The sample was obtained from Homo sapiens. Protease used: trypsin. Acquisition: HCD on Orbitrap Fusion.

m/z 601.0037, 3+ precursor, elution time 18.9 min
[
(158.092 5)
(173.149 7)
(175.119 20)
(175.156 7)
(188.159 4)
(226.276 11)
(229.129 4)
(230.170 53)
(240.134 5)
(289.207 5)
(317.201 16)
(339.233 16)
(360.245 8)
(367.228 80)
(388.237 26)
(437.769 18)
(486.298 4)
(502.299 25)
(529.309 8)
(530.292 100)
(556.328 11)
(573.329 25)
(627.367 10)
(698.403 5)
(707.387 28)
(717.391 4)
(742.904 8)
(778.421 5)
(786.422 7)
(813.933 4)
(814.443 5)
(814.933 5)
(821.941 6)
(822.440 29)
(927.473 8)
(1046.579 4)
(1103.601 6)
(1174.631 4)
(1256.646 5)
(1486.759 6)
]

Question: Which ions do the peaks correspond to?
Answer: y(1) +R (175.119), y(6)++ (437.769), y(8) +GD (1046.579), y(9) +G (1103.601), y(10) +A (1174.631), b(1) +[TMT6plex]-S (317.201), b(2) +A (388.237), b(4) +PA (556.328), b(5) +A (627.367), b(6) +A (698.403), b(9) +GGD (927.473), b(11)++ +K[TMT6plex]E (707.387), b(12)++ +A (742.904), b(13)++ +A (778.421), y(1)-NH3 (158.092), y(2)-NH3 (229.129), a(1) (289.207), a(2) (360.245), int APA (240.134), cleaved tag (230.170)

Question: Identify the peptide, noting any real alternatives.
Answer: [TMT6plex]-SAPAAAGGDK[TMT6plex]EAAAR
Probability correct: 0.99

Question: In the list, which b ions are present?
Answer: b1, b2, b4, b5, b6, b9, b11, b12 and b13.

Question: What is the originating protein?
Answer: Neurabin-2 (PPP1R9B, Q96SB3), residues 154 to 168.

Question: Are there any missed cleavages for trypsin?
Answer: The number of missed sites is 1: after K10.